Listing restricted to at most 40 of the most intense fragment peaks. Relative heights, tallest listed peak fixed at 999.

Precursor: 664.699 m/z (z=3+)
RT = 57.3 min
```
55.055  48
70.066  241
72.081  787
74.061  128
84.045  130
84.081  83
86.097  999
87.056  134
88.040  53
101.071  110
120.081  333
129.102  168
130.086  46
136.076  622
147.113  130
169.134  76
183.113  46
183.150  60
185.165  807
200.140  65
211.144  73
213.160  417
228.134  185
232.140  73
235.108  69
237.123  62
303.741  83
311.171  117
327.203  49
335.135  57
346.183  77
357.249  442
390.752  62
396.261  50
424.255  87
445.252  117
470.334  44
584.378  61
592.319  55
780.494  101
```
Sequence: IVFSSTAATYGNPVNIPIK - 0.90
Modified residues: none | Molecular formula: C92H146N22O27 | Intensity explained: 83% | Backbone bonds with an ion: 6 of 18 | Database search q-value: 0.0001 | From protein: UDP-glucose 4-epimerase (FTRO_0070890, A0A3F3H110) | Position in protein: 112-130 | Protein's organism: Fructobacillus tropaeoli | Neutral mass: 1991.075 Da
Marked peaks:
- 70.066: immonium P
- 72.081: immonium V
- 74.061: y1++
- 84.081: immonium K-NH3
- 86.097: immonium L/I
- 87.056: immonium N
- 120.081: immonium F
- 129.102: y1-H2O
- 130.086: y1-NH3
- 136.076: immonium Y
- 147.113: y1
- 183.150: internal IP-CO
- 185.165: a2
- 211.144: internal IP
- 213.160: b2
- 235.108: internal FS
- 311.171: internal NPV
- 335.135: internal YGN
- 357.249: y3
- 390.752: y7++
- 424.255: internal PVNI
- 470.334: y4
- 584.378: y5
- 780.494: y7
Further peaks fit a co-eluting peptide: LNVKPLM[Oxidation]SHELTLDQVDDFVNGR, charge 4, m/z 664.84; its peaks: b2 228.134, y2 232.140, b3 327.203, y3 346.183, y4 445.252, y5 592.319

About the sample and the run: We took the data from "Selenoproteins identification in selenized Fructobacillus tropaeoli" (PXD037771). Sampled organism(s): Fructobacillus tropaeoli. Enzyme: trypsin. Recorded with HCD fragmentation (instrument: Q Exactive HF).